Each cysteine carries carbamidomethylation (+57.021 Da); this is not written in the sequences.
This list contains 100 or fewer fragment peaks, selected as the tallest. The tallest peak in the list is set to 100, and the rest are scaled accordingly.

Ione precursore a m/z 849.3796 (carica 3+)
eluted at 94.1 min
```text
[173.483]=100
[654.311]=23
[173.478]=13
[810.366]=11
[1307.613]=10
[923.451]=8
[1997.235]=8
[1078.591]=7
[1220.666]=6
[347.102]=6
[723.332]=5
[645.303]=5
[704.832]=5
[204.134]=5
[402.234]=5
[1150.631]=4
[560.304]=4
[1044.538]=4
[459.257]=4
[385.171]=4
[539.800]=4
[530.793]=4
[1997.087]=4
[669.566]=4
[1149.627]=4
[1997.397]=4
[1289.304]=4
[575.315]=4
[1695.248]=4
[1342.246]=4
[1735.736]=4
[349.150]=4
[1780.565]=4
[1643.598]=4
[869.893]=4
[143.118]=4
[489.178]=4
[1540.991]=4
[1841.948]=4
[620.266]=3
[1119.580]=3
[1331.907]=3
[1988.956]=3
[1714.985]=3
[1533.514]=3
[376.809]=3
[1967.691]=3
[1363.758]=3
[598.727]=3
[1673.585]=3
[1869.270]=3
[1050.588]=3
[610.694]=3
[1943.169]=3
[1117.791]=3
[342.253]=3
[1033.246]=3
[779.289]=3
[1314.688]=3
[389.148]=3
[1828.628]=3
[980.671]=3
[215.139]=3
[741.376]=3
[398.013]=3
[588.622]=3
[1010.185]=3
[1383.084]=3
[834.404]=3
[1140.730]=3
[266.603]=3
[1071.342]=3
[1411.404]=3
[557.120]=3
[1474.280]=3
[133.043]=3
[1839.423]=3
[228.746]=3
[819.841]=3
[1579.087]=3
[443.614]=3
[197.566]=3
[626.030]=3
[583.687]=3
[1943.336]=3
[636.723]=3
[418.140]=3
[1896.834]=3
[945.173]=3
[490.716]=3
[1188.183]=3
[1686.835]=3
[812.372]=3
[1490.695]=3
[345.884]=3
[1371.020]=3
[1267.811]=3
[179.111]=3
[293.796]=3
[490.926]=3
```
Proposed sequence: GLCSNFLCDATPGTEISM[Dioxidation]TGPTGK
Match confidence: 40%
Other possibilities: something unlisted (60%)
Observed mass: 2545.117 Da
Fragment ions:
133.043	C(cam) immonium
143.118	a2
204.134	y2
402.234	y4
459.257	y5
560.304	y6
645.303	y13-H2O 2+
654.311	y13 2+
704.832	y14 2+
723.332	y7
810.366	y8
923.451	y9
1307.613	y13

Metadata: Derived from Chlamydomonas reinhardtii. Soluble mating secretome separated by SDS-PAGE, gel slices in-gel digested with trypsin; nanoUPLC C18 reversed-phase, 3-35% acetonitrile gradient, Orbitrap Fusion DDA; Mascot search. Sample conditions: material: soluble secretome of mating gametes; extract: SDS-PAGE gel slice, tryptic digest. Cleavage enzyme: trypsin. Instrument and fragmentation method: Orbitrap Fusion, HCD.